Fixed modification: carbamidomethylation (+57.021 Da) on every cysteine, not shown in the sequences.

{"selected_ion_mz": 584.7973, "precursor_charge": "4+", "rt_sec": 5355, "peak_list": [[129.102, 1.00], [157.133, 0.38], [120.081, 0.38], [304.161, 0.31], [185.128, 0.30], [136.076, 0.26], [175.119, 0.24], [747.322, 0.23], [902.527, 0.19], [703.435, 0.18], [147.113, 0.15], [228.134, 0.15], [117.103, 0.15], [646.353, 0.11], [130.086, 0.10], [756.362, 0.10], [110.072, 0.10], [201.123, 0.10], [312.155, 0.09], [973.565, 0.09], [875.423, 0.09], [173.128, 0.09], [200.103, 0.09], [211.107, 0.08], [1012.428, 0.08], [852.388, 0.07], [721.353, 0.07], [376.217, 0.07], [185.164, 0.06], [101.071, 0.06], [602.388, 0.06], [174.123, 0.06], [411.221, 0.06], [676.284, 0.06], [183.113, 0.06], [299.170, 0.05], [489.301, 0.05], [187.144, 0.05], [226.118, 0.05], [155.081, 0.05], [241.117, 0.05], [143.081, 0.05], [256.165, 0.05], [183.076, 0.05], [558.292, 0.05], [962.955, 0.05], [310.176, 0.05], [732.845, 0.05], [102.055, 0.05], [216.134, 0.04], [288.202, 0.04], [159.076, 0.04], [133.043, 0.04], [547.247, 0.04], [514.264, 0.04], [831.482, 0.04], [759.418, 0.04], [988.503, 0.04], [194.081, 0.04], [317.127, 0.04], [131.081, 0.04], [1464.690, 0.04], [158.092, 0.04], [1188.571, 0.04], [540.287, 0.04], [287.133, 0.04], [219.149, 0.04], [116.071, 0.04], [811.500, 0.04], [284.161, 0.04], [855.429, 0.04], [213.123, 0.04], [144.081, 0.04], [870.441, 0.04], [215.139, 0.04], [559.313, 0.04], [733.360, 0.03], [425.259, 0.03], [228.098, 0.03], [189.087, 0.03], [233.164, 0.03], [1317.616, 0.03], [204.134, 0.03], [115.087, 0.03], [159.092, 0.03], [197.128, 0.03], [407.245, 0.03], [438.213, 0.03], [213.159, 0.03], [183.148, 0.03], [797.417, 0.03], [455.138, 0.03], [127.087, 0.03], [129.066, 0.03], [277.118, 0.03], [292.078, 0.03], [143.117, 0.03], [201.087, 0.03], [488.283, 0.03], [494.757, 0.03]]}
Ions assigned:
ion	m/z
y1 +R	175.119
y2 +E	304.161
y4 +QD	547.247
y5 +E	676.284
y6 +A	747.322
y7 +K	875.423
y7^2	438.213
y8 +L	988.503
y8^2	494.757
y10 +AE	1188.571
y11 +E	1317.616
y12 +F	1464.690
y12^2	732.845
y17^2	962.955
b2 +VQ	228.134
b3 +A	299.170
b20^3	721.353
y1-NH3	158.092
y2-NH3	287.133
b2-NH3	211.107
imm(Q)	101.071
imm(E)	102.055
imm(F)	120.081
Possible identities:
- VQALSSASKFEAELKAEQDER: 99%
Chemical formula: C99H162N28O37
Theoretical neutral mass: 2335.1656 Da
Intensity explained: 27%
Taxon: Homo sapiens
Order taken from the database: V1-Q2, S5-K9, A12-E13, Q18-D19

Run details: The sample under study is from Homo sapiens. Conditions of this sample: strain: ZR-75-1; material: cultured breast cancer cells; health: breast carcinoma cell line; method: label-free LC-MS/MS, Q Exactive. Protease: trypsin. Peptides were fragmented with HCD.